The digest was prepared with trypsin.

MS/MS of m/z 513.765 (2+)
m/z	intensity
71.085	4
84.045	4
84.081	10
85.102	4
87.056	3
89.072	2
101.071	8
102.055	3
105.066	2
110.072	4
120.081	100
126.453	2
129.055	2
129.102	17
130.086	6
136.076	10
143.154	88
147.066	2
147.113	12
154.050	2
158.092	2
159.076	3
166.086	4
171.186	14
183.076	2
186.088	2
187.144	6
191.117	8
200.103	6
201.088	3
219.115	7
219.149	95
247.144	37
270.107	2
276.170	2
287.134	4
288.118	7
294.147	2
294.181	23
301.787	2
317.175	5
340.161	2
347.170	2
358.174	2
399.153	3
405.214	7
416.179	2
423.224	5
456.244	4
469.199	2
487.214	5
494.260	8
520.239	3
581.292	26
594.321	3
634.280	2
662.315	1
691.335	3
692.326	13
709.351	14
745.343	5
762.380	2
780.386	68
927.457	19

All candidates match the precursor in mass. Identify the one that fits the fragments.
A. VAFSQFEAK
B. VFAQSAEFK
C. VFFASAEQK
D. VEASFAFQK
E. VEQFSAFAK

B, VFAQSAEFK. b and y ions matched in the spectrum: 5 for A, 9 for B, 4 for C, 3 for D and 3 for E.

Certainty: 99%
Peak identities:
immonium E-H2O: 84.045
immonium K-NH3: 84.081
immonium Q: 101.071
immonium E: 102.055
immonium F: 120.081
y1-H2O: 129.102
y1-NH3: 130.086
y1: 147.113
int(SA): 159.076
int(AE-H2O): 183.076
int(FA-CO): 191.117
int(AQ): 200.103
int(AE): 201.088
int(FA): 219.115
a2: 219.149
b2: 247.144
int(SAE-H2O): 270.107
y2-H2O: 276.170
int(AQS): 287.134
int(SAE): 288.118
y2: 294.181
int(FAQ): 347.170
int(AQSA): 358.174
y3-H2O: 405.214
int(QSAE): 416.179
y3: 423.224
y4: 494.260
y5: 581.292
y6-H2O: 691.335
y6-NH3: 692.326
y6: 709.351
y7-H2O: 762.380
y7: 780.386
y8: 927.457